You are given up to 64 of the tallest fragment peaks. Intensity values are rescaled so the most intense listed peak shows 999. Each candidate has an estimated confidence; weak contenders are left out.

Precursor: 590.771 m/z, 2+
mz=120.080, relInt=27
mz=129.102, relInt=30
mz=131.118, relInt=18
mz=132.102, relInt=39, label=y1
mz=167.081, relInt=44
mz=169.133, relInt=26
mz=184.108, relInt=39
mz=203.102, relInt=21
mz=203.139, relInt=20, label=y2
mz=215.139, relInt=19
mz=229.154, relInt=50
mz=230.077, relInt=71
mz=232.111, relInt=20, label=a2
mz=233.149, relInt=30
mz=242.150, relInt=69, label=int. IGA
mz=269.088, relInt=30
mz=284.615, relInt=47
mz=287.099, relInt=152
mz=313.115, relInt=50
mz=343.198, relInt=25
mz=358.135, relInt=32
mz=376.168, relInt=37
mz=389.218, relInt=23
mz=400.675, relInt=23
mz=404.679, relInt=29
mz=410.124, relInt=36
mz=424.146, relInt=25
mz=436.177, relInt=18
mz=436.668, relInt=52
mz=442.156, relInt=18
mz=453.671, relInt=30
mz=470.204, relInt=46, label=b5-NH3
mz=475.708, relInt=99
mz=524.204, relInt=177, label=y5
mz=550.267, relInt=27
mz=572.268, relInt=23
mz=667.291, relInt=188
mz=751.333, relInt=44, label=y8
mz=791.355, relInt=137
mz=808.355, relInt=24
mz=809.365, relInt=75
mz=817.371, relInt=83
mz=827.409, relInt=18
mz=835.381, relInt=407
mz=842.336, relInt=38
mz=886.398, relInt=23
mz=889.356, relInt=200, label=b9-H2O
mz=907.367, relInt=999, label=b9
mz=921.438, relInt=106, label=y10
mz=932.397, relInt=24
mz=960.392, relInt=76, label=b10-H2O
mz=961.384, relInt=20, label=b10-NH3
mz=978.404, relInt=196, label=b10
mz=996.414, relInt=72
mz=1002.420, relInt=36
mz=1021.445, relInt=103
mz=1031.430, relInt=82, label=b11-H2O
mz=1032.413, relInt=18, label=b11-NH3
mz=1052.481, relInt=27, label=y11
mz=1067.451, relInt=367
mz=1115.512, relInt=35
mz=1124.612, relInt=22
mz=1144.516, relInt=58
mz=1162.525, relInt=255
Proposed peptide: QMGIGAVPDAAL and a calcium ion in place of two protons (+37.947 Da), position not fixed by the fragments
Confidence: high, 90%
Lower-ranked matches: none close

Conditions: This one is from Caenorhabditis elegans. Sample details: strain: syp-4::ha(ie29); gfp::cosa-1(meIs8); genotype: HA-tagged SYP-4, GFP-tagged COSA-1; material: meiotic nuclei from germline; time: young adult (48 hours after L1); medium: peptone-enriched nematode growth medium with E. coli OP50; treatment: bait: anti-HA antibody (SYP-4::HA); extract: anti-HA immunoprecipitation, in-gel digestion. Proteolysis: chymotrypsin.